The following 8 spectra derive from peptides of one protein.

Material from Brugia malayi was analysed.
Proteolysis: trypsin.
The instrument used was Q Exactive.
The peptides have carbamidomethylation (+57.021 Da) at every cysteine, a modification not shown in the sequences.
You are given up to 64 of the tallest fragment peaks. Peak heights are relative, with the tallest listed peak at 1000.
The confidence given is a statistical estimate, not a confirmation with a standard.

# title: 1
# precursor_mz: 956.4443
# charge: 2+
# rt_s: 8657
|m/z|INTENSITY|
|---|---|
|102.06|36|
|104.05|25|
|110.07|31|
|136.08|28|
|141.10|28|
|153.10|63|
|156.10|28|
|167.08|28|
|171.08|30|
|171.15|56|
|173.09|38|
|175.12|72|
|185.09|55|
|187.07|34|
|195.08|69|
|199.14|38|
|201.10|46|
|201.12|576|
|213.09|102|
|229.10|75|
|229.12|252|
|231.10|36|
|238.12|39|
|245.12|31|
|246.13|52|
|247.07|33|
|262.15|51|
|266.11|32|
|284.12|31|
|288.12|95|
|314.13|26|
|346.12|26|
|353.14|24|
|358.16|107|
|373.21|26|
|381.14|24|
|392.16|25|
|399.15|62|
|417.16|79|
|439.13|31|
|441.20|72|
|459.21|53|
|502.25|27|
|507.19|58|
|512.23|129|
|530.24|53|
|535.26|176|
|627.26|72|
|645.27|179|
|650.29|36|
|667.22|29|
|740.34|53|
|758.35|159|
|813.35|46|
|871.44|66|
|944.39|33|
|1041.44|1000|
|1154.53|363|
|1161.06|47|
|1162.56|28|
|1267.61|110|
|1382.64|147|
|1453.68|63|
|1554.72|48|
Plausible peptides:
#1 DIETADILPMYDCISR	99%
Fragment ions: 175.12: y1, 262.15: y2, 535.26: y4, 650.29: y5, 813.35: y6, 944.39: y7, 1041.44: y8, 1154.53: y9, 1267.61: y10, 1382.64: y11, 1453.68: y12, 1554.72: y13, 229.12: b2, 358.16: b3, 459.21: b4, 530.24: b5, 645.27: b6, 758.35: b7, 871.44: b8, 245.12: y2-NH3, 441.20: b4-H2O, 512.23: b5-H2O, 627.26: b6-H2O, 740.34: b7-H2O, 201.12: a2, 502.25: a5, 173.09: internal-TA, 187.07: internal-AD, 201.10: internal-PM-CO, 213.09: internal-ET-H2O, 229.10: internal-PM, 231.10: internal-ET, 288.12: internal-TAD, 392.16: internal-PMY, 417.16: internal-ETAD, 439.13: internal-YDC, 507.19: internal-PMYD, 667.22: internal-PMYDC, 102.06: imm. E, 104.05: imm. M, 136.08: imm. Y

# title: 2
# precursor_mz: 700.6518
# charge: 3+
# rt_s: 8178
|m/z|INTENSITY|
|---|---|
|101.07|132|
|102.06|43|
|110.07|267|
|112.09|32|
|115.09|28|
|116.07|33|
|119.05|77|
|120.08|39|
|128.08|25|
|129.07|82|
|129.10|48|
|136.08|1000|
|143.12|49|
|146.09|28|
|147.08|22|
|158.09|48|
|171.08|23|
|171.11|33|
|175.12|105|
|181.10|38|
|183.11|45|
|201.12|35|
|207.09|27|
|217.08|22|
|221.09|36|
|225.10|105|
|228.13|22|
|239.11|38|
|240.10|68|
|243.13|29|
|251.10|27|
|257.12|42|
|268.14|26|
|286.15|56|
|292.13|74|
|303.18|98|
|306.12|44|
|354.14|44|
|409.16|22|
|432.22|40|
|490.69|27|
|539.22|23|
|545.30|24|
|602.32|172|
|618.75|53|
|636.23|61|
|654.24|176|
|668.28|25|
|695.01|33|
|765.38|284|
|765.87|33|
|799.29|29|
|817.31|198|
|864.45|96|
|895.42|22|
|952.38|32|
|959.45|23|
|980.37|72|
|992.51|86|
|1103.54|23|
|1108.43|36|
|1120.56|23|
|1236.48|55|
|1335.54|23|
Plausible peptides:
#1 HSEANDYYQQVYGLEQR	99%
Fragment ions: 175.12: y1, 303.18: y2, 432.22: y3, 545.30: y4, 602.32: y5, 765.38: y6, 864.45: y7, 992.51: y8, 1120.56: y9, 225.10: b2, 354.14: b3, 539.22: b5, 654.24: b6, 817.31: b7, 409.16: b7++, 980.37: b8, 490.69: b8++, 1108.43: b9, 1236.48: b10, 618.75: b10++, 1335.54: b11, 668.28: b11++, 158.09: y1-NH3, 286.15: y2-NH3, 1103.54: y9-NH3, 207.09: b2-H2O, 636.23: b6-H2O, 799.29: b7-H2O, 952.38: a8, 143.12: internal-GL-CO, 171.11: internal-GL, 217.08: internal-SE, 221.09: internal-YG, 228.13: internal-QV, 243.13: internal-LE, 257.12: internal-QQ, 292.13: internal-YQ, 101.07: imm. Q, 102.06: imm. E, 110.07: imm. H, 112.09: imm. R-NH3, 136.08: imm. Y

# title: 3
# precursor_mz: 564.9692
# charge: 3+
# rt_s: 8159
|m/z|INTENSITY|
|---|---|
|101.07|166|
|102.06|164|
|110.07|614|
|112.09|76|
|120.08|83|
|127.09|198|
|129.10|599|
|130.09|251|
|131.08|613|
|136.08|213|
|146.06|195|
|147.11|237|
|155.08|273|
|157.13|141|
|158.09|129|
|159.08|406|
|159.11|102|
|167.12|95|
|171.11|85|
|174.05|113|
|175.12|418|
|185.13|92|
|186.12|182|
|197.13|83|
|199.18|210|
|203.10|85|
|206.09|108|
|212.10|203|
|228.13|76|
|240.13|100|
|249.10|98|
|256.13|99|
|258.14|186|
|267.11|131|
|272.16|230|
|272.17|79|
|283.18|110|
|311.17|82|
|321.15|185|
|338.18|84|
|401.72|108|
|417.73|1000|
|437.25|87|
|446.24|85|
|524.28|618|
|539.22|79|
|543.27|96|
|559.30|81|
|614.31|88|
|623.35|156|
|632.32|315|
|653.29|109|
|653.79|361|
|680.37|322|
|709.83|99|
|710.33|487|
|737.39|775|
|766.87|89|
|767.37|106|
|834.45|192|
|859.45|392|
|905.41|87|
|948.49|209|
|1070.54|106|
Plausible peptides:
#1 KTETTALGGPGGVSVYR	98%
Fragment ions: 175.12: y1, 338.18: y2, 437.25: y3, 524.28: y4, 623.35: y5, 680.37: y6, 737.39: y7, 834.45: y8, 417.73: y8++, 446.24: y9++, 948.49: y10, 632.32: b6, 401.72: b8++, 859.45: b9, 1070.54: b12, 158.09: y1-NH3, 321.15: y2-NH3, 543.27: b5-H2O, 614.31: b6-H2O, 127.09: internal-GP-CO, 155.08: internal-GP, 157.13: internal-AL-CO, 171.11: internal-LG, 185.13: internal-AL, 203.10: internal-TT, 212.10: internal-GGP, 228.13: internal-LGG, 311.17: internal-PGGV, 102.06: imm. E, 112.09: imm. R-NH3, 136.08: imm. Y

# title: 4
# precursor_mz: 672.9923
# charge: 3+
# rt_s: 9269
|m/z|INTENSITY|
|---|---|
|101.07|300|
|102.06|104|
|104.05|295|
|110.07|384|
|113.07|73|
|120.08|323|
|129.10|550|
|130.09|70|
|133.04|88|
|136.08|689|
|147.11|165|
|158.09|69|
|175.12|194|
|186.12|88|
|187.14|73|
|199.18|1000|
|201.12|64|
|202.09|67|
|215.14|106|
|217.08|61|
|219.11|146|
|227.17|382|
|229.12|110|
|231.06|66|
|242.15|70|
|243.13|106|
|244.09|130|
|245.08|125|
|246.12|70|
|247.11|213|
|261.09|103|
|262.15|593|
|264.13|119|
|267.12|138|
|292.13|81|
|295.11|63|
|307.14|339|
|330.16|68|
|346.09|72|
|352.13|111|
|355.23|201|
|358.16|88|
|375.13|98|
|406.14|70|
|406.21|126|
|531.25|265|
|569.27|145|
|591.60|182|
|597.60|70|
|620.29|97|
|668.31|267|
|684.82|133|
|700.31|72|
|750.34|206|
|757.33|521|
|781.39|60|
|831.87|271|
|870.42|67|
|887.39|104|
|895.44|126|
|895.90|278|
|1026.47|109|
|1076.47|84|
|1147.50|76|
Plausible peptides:
#1 LIQYMENVMNIHGPDSR	99%
Fragment ions: 175.12: y1, 262.15: y2, 531.25: y5, 668.31: y6, 781.39: y7, 895.44: y8, 1026.47: y9, 620.29: y11++, 684.82: y12++, 750.34: y13++, 831.87: y14++, 895.90: y15++, 597.60: y15+++, 227.17: b2, 355.23: b3, 158.09: y1-NH3, 887.39: y15-NH3++, 199.18: a2, 242.15: internal-IQ, 244.09: internal-EN, 261.09: internal-ME, 264.13: internal-QY-CO, 267.12: internal-YM-CO, 292.13: internal-QY, 295.11: internal-YM, 375.13: internal-MEN, 101.07: imm. Q, 102.06: imm. E, 104.05: imm. M, 110.07: imm. H, 136.08: imm. Y

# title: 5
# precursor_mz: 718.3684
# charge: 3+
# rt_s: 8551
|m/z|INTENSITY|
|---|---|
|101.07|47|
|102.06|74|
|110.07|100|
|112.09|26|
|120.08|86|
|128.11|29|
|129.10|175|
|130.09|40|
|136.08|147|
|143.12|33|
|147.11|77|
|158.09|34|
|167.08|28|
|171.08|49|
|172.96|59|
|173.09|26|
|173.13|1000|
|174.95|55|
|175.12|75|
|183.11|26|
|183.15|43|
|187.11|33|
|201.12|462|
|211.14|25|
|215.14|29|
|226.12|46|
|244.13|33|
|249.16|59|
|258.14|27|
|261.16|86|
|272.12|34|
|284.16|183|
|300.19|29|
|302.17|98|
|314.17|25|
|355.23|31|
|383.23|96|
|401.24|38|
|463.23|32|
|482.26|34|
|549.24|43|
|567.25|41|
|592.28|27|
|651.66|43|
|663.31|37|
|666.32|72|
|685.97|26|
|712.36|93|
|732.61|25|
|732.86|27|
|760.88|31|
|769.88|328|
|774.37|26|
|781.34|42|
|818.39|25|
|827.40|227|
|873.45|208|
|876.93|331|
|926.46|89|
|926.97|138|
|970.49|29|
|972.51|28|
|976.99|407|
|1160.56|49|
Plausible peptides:
#1 SITVVDPSTGSHVPIAEAMNK	99%
Fragment ions: 147.11: y1, 261.16: y2, 463.23: y4, 592.28: y5, 663.31: y6, 873.45: y8, 972.51: y9, 769.88: y15++, 827.40: y16++, 876.93: y17++, 926.46: y18++, 976.99: y19++, 651.66: y19+++, 201.12: b2, 302.17: b3, 401.24: b4, 129.10: y1-H2O, 130.09: y1-NH3, 244.13: y2-NH3, 760.88: y15-H2O++, 818.39: y16-H2O++, 183.11: b2-H2O, 284.16: b3-H2O, 383.23: b4-H2O, 173.13: a2, 712.36: prec-H2O+++, 183.15: internal-PI-CO, 211.14: internal-PI, 215.14: internal-IT, 272.12: internal-AEA, 300.19: internal-TVV, 314.17: internal-VVD, 482.26: internal-PIAEA, 567.25: internal-PSTGSH, 102.06: imm. E, 110.07: imm. H, 926.97: y18++ isotope

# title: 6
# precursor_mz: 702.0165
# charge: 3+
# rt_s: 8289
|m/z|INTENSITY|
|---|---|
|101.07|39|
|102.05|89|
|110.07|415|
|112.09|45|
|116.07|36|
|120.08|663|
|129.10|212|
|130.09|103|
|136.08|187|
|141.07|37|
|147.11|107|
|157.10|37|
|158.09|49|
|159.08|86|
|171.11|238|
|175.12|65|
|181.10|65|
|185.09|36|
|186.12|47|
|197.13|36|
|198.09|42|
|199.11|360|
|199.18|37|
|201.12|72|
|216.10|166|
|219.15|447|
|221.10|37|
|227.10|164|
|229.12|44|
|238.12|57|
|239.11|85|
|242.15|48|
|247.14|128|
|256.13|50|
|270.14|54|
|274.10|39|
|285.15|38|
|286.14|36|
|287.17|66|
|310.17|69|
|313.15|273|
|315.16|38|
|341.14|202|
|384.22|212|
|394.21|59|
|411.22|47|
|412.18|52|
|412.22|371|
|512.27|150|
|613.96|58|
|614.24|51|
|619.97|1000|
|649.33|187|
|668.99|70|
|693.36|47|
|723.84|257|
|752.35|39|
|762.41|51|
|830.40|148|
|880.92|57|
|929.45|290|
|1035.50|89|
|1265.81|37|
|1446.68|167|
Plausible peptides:
#1 VFPTGGVPENASDAIHTTYK	99%
Fragment ions: 147.11: y1, 310.17: y2, 411.22: y3, 512.27: y4, 649.33: y5, 762.41: y6, 1035.50: y9, 1446.68: y13, 723.84: y13++, 830.40: y16++, 880.92: y17++, 929.45: y18++, 619.97: y18+++, 668.99: y19+++, 247.14: b2, 129.10: y1-H2O, 130.09: y1-NH3, 219.15: a2, 141.07: internal-TG-H2O, 157.10: internal-GV, 159.08: internal-TG, 171.11: internal-PT-CO, 181.10: internal-PT-H2O, 197.13: internal-VP, 198.09: internal-TGG-H2O, 199.11: internal-PT, 216.10: internal-TGG, 221.10: internal-HT-H2O, 227.10: internal-PE, 238.12: internal-PTG-H2O, 239.11: internal-HT, 256.13: internal-PTG, 274.10: internal-ASD, 313.15: internal-PTGG, 315.16: internal-TGGV, 341.14: internal-PEN, 412.18: internal-PENA, 412.22: internal-PTGGV, 614.24: internal-PENASD, 102.05: imm. E, 110.07: imm. H, 120.08: imm. F, 136.08: imm. Y

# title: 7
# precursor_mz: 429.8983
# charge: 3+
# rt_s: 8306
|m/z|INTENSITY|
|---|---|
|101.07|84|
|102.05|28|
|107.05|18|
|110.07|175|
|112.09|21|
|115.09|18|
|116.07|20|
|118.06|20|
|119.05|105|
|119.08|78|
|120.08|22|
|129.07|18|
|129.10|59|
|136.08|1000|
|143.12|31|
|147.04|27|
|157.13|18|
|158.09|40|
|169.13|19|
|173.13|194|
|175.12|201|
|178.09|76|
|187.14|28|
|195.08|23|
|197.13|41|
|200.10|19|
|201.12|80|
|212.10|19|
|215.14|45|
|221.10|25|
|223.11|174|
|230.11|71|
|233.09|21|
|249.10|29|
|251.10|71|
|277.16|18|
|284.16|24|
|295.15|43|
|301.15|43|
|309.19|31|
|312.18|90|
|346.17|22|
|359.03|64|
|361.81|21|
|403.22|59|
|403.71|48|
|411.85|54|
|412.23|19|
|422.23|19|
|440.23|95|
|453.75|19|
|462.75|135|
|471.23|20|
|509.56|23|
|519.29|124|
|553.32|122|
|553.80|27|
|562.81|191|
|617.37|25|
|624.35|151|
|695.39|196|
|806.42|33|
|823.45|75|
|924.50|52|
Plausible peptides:
#1 YSLTQAALQHR	99%
Fragment ions: 175.12: y1, 312.18: y2, 440.23: y3, 553.32: y4, 277.16: y4++, 624.35: y5, 695.39: y6, 823.45: y7, 412.23: y7++, 924.50: y8, 462.75: y8++, 519.29: y9++, 562.81: y10++, 251.10: b2, 158.09: y1-NH3, 295.15: y2-NH3, 422.23: y3-H2O, 806.42: y7-NH3, 403.71: y7-NH3++, 453.75: y8-H2O++, 553.80: y10-H2O++, 233.09: b2-H2O, 346.17: b3-H2O, 223.11: a2, 173.13: internal-SL-CO, 187.14: internal-LT-CO, 197.13: internal-LT-H2O, 200.10: internal-QA, 201.12: internal-SL, 212.10: internal-TQ-H2O, 215.14: internal-LT, 230.11: internal-TQ, 301.15: internal-TQA, 101.07: imm. Q, 110.07: imm. H, 112.09: imm. R-NH3, 136.08: imm. Y

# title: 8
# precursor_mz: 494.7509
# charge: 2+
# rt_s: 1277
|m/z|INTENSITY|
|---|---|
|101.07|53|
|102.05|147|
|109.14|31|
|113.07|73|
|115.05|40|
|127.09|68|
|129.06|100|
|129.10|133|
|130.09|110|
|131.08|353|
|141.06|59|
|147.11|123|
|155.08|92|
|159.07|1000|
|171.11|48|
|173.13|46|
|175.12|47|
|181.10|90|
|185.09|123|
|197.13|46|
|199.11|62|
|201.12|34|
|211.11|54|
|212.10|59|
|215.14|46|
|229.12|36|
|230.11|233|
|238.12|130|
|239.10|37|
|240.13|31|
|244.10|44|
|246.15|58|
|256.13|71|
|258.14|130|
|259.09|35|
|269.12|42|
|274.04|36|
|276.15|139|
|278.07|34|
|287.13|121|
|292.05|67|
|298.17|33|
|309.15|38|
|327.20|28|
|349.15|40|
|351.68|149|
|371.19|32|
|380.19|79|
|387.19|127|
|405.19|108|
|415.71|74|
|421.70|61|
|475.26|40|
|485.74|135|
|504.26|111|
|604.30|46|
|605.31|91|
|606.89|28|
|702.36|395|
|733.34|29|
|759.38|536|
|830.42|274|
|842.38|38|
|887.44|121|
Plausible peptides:
#1 TGAGPTVEEK	99%
Fragment ions: 147.11: y1, 276.15: y2, 405.19: y3, 504.26: y4, 605.31: y5, 702.36: y6, 351.68: y6++, 759.38: y7, 380.19: y7++, 830.42: y8, 415.71: y8++, 887.44: y9, 159.07: b2, 230.11: b3, 287.13: b4, 842.38: b9, 129.10: y1-H2O, 130.09: y1-NH3, 258.14: y2-H2O, 387.19: y3-H2O, 371.19: y7-H2O++, 141.06: b2-H2O, 212.10: b3-H2O, 269.12: b4-H2O, 131.08: a2, 485.74: prec-H2O++, 101.07: internal-GA-CO, 127.09: internal-GP-CO, 129.06: internal-GA, 155.08: internal-GP, 171.11: internal-PT-CO, 173.13: internal-TV-CO, 181.10: internal-PT-H2O, 199.11: internal-PT, 201.12: internal-TV, 211.11: internal-VE-H2O, 229.12: internal-VE, 238.12: internal-GPT-H2O, 256.13: internal-GPT, 259.09: internal-EE, 298.17: internal-PTV, 102.05: imm. E

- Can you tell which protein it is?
  Calponin-homology (CH) domain-containing protein (Bm7639, A0A4E9FH07).